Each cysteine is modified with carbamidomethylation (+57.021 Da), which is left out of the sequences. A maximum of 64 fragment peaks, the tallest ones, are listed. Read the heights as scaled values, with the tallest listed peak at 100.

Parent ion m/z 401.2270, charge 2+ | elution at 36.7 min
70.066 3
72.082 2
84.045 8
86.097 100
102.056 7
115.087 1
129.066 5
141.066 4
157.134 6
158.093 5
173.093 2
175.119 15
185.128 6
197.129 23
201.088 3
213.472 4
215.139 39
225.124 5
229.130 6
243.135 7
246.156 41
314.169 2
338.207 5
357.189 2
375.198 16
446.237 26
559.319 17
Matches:
* ELLAEAR, probability 50%
* EILAEAR, probability 50%
Assignments (top candidate): 84.05: immonium E-H2O; 86.10: immonium L/I; 102.06: a(1); 157.13: internal LA-CO; 158.09: y(1)-NH3; 173.09: internal AE-CO; 175.12: y(1); 185.13: internal LA; 201.09: internal AE; 215.14: a(2); 225.12: b(2)-H2O; 229.13: y(2)-NH3; 243.14: b(2); 246.16: y(2); 314.17: internal LAE; 338.21: b(3)-H2O; 357.19: y(3)-H2O; 375.20: y(3); 446.24: y(4); 559.32: y(5)

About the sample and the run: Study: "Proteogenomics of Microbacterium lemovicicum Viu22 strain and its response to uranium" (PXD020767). The sample was prepared from Microbacterium sp. LEw-1055. Proteolytic enzyme: trypsin. The spectra were recorded on Q Exactive HF.